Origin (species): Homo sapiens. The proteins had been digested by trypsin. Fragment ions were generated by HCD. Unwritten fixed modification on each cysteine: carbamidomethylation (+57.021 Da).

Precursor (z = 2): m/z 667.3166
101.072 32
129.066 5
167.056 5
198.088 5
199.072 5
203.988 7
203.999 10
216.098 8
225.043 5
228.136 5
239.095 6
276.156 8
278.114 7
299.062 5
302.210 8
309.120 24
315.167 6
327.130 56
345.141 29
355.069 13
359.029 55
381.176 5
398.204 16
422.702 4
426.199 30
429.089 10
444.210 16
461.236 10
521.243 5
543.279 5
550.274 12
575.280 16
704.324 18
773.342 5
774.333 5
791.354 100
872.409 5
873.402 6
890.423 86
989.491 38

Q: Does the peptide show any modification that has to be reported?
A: No, none.

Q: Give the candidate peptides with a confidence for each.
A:
1. ESQVVSENGQEK 0.99

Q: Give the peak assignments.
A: 791.354 y7 | 890.423 y8 | 327.130 b3-H2O | 989.491 y9 | 101.072 Q immonium | 426.199 b4-H2O | 345.141 b3 | 704.324 y6 | 444.210 b4 | 575.280 y5 | 550.274 y10-H2O^2 | 461.236 y4 | 216.098 int. SQ | 276.156 y2 | 873.402 b8 | 315.167 int. SQV | 198.088 int. SQ-H2O | 773.342 y7-H2O | 872.409 y8-H2O | 543.279 b5 | 774.333 y7-NH3 | 199.072 b2-H2O | 228.136 int. QV

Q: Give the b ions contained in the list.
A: b3, b4, b5 and b8.

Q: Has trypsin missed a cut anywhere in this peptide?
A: No missed cleavages.

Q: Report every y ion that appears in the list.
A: y2, y4, y5, y6, y7, y8 and y9.

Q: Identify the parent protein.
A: Chromodomain-helicase-DNA-binding protein 7 (CHD7, Q9P2D1), residues 2429 to 2440.